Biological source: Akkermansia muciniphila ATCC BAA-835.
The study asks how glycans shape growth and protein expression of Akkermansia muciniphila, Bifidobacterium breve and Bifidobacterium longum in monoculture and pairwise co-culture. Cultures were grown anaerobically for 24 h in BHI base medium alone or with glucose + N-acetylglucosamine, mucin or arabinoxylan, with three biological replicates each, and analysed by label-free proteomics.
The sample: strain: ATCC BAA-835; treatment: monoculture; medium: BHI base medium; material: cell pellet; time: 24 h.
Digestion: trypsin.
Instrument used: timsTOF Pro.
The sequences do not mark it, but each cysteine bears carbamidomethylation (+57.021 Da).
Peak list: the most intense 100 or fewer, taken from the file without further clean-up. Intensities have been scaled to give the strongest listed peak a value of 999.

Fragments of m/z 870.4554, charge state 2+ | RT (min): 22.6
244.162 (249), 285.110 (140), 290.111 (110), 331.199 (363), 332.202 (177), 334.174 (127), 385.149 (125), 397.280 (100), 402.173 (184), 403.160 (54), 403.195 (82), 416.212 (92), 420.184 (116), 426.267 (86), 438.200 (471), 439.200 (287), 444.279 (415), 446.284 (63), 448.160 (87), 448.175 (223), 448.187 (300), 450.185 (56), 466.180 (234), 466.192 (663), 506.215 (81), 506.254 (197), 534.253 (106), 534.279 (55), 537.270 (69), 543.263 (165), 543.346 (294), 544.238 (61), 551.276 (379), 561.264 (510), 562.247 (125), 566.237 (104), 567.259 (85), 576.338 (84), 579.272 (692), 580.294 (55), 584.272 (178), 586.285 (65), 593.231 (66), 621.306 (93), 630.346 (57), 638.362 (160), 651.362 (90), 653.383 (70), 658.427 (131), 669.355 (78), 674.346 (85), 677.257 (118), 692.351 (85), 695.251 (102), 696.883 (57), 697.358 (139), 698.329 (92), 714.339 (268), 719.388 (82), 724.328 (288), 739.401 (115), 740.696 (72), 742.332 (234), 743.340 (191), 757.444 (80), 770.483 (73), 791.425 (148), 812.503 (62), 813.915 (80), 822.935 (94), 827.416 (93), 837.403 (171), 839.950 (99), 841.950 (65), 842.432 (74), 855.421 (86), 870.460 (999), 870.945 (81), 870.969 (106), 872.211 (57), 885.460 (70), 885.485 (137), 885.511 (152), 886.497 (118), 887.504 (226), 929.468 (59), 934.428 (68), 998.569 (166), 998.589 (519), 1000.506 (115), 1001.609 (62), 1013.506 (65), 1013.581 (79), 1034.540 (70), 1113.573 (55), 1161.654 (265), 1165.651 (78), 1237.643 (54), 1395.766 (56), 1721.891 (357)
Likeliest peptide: GTSGYLYLDNIVLSPK
Assignment confidence: probable
Elemental formula: C80H126N18O25 | Intensity explained: 55% | Cleavages seen: 12 of 15 | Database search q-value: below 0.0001 | Protein match: Type III restriction protein res subunit (Amuc_1522, B2ULF6) | Taxon: Akkermansia muciniphila | Neutral mass: 1738.896 Da | Order not fixed by the main ion series: S3-G4, N10-I11, P15-K16
Identified fragments: y2 = 244.16, y3 = 331.20, y3 isotope = 332.20, int GYL = 334.17, y4-H2O = 426.27, a5 = 438.20, a5 isotope = 439.20, y4 = 444.28, b5-H2O = 448.19, b5 = 466.19, y5 = 543.35, a6 = 551.28, b6-H2O = 561.26, b6 = 579.27, a7 = 714.34, y12++ = 719.39, b7-H2O = 724.33, y13-NH3++ = 739.40, b7 = 742.33, b7 isotope = 743.34, y7 = 770.48, y14++ = 791.43, b8-H2O = 837.40, y15++ = 841.95, b8 = 855.42, precursor++ = 870.46, precursor++ isotope = 870.97, y8 = 885.51, y9 = 998.59, y10 = 1161.65